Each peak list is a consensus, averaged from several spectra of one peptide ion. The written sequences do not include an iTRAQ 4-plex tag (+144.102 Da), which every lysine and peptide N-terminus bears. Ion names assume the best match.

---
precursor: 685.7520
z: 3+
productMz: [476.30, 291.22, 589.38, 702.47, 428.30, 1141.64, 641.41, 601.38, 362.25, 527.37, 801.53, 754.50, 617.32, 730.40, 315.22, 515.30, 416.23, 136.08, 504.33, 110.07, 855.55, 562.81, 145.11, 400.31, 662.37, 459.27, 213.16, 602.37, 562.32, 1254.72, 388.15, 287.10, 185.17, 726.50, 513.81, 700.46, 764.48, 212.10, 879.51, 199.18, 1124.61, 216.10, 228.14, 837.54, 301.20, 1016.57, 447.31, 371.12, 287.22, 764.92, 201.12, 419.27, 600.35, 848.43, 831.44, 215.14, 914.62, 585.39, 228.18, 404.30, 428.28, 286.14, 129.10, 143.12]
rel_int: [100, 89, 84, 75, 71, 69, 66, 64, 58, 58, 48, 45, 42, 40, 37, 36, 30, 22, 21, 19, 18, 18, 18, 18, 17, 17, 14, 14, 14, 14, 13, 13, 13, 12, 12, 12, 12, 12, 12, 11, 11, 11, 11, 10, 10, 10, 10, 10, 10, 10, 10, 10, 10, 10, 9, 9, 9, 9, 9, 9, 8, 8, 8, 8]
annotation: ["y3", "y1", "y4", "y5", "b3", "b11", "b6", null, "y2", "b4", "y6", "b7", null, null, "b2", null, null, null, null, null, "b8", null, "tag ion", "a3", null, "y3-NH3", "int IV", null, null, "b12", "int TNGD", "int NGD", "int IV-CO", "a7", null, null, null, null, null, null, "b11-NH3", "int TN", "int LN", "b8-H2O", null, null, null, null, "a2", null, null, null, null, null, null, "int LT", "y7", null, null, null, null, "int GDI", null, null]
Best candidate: GIIVGGLTNGDIVLLNAK - 0.99
Cleavages seen: 13 of 17; Stretches of unproven order: G1-I2, N9-D11

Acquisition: Origin (species): Plasmodium falciparum. Fragmentation was carried out by HCD.